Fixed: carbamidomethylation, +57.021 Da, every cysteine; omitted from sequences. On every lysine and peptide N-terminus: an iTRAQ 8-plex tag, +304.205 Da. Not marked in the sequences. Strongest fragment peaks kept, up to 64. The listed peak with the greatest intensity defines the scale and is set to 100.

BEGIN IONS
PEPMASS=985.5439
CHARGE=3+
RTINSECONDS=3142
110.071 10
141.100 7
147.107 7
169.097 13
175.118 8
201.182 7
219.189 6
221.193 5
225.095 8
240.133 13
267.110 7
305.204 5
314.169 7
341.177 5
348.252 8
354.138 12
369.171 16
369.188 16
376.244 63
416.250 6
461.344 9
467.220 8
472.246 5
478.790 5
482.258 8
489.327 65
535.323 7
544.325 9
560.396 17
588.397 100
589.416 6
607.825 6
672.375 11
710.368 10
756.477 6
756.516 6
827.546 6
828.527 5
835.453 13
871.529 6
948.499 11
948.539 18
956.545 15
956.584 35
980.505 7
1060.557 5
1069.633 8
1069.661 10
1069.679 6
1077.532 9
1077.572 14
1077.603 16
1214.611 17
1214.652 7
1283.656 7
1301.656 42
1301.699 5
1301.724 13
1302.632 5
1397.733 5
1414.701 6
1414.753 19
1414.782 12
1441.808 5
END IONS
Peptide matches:
- ALVPAAELLDSGVISHELYQQLQR, very high
Calculated mass: 2953.6180 Da
Precursor error: -2.7 ppm
Share of listed intensity explained: 65%
Cleavages seen: 15 of 23
From protein: Plectin (Plec, Q9QXS1)
Taxon: Mus musculus
Precursor neutral mass: 2953.610 Da
Peak labels:
ion	m/z
b3	588.40
b2	489.33
b1	376.24
y10	1301.66
b7	956.58
y11	1414.75
y7	948.54
y9	1214.61
y8	1077.57
int PAA	240.13
y6	835.45
int PA	169.10
int SHE	354.14
y5	672.38
b8	1069.66
imm(H)	110.07
a2	461.34
y4	544.33
a1	348.25
y1	175.12
int PAAEL	482.26
int AEL	314.17
y10-H2O	1283.66
int HE	267.11
y9^2	607.83
y8-NH3	1060.56
b12	1441.81
y11-NH3	1397.73

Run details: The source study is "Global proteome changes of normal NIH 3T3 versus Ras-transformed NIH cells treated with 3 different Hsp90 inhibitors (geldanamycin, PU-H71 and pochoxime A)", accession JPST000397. Origin (species): Mus musculus. For digestion, trypsin was used. Analysis was carried out on TripleTOF 5600.